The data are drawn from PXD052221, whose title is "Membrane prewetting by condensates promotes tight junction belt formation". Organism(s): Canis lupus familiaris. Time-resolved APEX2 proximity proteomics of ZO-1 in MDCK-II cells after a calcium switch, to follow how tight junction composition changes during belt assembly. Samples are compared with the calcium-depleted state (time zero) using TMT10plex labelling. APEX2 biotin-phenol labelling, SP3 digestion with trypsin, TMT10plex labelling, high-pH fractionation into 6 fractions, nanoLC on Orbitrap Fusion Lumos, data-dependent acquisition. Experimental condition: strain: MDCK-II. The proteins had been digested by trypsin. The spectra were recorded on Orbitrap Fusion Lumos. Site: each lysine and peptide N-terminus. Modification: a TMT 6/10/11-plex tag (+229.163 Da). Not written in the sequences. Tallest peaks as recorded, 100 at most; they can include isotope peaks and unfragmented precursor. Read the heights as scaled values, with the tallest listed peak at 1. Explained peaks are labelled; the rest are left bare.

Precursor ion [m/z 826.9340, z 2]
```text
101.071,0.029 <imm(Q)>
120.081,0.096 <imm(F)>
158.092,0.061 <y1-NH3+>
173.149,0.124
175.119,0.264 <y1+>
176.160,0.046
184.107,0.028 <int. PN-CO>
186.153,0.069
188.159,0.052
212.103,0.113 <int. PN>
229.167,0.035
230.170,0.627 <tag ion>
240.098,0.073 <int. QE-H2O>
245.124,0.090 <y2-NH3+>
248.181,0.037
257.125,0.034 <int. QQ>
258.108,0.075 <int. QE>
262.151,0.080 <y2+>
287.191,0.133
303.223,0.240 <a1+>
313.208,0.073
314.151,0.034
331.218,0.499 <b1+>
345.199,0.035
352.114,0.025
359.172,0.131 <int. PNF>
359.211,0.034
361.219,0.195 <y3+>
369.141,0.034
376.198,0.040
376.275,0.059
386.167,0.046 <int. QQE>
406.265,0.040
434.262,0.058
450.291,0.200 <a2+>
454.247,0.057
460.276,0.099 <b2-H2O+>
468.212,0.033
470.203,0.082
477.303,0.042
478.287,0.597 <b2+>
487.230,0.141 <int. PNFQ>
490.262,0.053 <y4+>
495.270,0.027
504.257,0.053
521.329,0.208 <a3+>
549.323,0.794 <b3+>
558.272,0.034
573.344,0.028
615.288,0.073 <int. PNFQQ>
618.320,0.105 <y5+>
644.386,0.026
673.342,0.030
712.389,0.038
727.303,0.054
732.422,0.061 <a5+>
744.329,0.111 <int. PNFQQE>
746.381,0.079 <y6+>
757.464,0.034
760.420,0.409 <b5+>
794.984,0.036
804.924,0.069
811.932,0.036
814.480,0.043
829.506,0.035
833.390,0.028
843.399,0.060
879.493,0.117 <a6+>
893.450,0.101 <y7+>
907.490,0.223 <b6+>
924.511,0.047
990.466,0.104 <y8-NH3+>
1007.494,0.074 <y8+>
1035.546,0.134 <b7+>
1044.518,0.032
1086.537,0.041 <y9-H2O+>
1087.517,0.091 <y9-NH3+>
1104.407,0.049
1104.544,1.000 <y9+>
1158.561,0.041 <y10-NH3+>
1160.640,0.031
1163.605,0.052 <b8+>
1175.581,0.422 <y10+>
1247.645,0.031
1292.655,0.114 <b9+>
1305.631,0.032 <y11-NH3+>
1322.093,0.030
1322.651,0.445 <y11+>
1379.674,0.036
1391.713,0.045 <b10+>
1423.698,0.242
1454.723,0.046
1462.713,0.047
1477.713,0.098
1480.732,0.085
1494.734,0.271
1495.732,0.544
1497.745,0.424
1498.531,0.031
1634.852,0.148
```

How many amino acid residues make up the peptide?
Residues: 12.

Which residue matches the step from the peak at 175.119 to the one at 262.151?
Between the peaks lies a gap of 87.032, matching serine (S), for which the residue mass is 87.032.

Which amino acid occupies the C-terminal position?
Arginine, R.

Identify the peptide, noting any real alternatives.
- TFAPNFQQEVSR | near certain

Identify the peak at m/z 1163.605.
Peak m/z 1163.605 -> b8+: the first 8 residues (TFAPNFQQ), charge 1+.

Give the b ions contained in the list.
b1, b2, b3, b5, b6, b7, b8, b9 and b10.